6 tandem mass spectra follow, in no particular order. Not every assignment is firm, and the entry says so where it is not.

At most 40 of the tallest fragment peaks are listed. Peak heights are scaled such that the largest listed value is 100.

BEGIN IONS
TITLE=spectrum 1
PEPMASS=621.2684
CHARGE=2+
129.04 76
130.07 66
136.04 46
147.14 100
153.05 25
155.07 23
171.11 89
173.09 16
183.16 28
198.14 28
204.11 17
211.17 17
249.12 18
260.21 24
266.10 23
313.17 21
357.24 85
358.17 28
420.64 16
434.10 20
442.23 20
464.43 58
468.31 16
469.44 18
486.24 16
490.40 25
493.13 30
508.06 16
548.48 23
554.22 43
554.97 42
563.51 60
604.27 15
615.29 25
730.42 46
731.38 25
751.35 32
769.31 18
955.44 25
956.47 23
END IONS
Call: ESS[+79.9663]KDEEPLK
Confidence: likely
Could also be: ES[+79.9663]SKDEEPLK - long shot
Localization is not certain.
Assignments (first sequence): {"y(1)-18": 129.04, "y(1)": 147.14, "y(2)": 260.21, "y(3)": 357.24, "y(3) 13C": 358.17, "y(8)-98^2": 464.43, "y(4)-18": 468.31, "y(4)": 486.24, "y(5)": 615.29, "y(6)": 730.42, "y(6) 13C": 731.38}

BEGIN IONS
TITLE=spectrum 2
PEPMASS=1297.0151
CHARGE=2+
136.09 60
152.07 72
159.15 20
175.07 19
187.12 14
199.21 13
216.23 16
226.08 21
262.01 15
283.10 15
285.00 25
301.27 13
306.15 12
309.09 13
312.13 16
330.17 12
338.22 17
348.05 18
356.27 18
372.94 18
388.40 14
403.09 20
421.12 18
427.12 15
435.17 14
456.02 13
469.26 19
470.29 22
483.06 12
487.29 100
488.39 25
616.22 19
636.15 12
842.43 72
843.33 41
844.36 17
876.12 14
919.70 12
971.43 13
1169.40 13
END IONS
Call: not identified

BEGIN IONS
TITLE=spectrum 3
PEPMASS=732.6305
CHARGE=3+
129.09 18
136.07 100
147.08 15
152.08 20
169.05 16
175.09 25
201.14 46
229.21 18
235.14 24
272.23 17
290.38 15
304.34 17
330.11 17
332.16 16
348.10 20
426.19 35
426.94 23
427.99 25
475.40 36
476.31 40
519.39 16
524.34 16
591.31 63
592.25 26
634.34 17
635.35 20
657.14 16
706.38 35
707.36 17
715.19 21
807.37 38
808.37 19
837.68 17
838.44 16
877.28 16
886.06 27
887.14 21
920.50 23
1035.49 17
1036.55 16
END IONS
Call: no reliable match

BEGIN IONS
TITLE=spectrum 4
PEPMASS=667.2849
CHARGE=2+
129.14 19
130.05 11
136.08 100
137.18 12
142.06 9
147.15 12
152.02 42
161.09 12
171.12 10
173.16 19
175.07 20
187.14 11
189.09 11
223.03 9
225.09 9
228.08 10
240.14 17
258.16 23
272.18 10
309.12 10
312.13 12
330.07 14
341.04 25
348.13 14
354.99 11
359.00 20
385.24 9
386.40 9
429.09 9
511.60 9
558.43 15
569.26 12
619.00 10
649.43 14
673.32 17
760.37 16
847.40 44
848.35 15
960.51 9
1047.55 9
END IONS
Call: TSSLSSDSS[+79.9663]NLR
Confidence: likely
Could also be: TSSLSSDS[+79.9663]SNLR - long shot
Localization is not certain.
Assignments (first sequence): {"a(2)": 161.09, "b(2)-18": 171.12, "y(1)": 175.07, "b(2)": 189.09, "b(3)-18": 258.16, "y(3)-17": 385.24, "y(6)^2": 386.40, "y(5)-98": 558.43, "y(4)": 569.26, "y(6)-98": 673.32, "y(7)-98": 760.37, "y(8)-98": 847.40, "y(8)-98 13C": 848.35, "y(9)-98": 960.51, "y(10)-98": 1047.55}

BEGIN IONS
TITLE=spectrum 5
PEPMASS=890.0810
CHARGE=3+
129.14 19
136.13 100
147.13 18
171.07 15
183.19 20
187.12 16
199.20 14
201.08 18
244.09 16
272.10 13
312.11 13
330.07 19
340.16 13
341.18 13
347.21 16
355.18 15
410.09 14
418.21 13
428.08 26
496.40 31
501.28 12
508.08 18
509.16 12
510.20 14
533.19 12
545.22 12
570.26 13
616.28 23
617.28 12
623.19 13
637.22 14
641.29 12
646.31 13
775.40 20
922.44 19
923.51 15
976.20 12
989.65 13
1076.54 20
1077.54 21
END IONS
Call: VVSHDDSLS[+79.9663]PSSSTLSTLELDAAEK
Confidence: toss-up
Could also be: VVSHDDS[+79.9663]LSPSSSTLSTLELDAAEK - long shot; VVS[+79.9663]HDDSLSPSSSTLSTLELDAAEK - long shot; VVSHDDSLSPSSS[+79.9663]TLSTLELDAAEK - long shot
Localization is not certain.
Assignments (first sequence): {"y(1)-18": 129.14, "y(1)": 147.13, "a(2)": 171.07, "b(2)": 199.20, "y(3)": 347.21, "y(4)": 418.21, "y(5)": 533.19, "b(13)-98^2": 641.29, "y(7)": 775.40, "b(9)-98": 922.44, "y(9)": 989.65, "y(10)": 1076.54}

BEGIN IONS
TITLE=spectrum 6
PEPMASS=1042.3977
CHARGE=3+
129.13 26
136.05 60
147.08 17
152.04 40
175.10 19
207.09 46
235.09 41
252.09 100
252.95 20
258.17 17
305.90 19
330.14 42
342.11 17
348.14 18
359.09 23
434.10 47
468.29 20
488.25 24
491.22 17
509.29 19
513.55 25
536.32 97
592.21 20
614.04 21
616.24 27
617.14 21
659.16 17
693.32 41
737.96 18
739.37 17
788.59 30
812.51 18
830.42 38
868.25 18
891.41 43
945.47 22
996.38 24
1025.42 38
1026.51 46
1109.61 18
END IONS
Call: HNPFNEEQAETAS[+79.9663]S[+79.9663]DTT[+79.9663]PVHTTSQEK
Confidence: long shot
Could also be: HNPFNEEQAET[+79.9663]ASS[+79.9663]DTT[+79.9663]PVHTTSQEK - long shot; HNPFNEEQAET[+79.9663]AS[+79.9663]SDTT[+79.9663]PVHTTSQEK - long shot; HNPFNEEQAETASS[+79.9663]DT[+79.9663]T[+79.9663]PVHTTSQEK - long shot
Localization is not certain.
Assignments (first sequence): {"y(1)-18": 129.13, "y(1)": 147.08, "b(3)^2": 175.10, "b(2)-17": 235.09, "b(2)": 252.09, "y(2)-18": 258.17, "b(5)^2": 305.90, "y(4)": 491.22, "y(5) or b(5)-18": 592.21, "y(6)": 693.32, "b(6)": 739.37, "y(7)": 830.42, "b(7)": 868.25, "b(8)": 996.38, "y(9)": 1026.51, "y(10)-98": 1109.61}

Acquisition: Material from Mus musculus was analysed. Which instrument? Orbitrap Fusion Lumos. Fragments were measured at unit resolution, so match them within 0.5 m/z.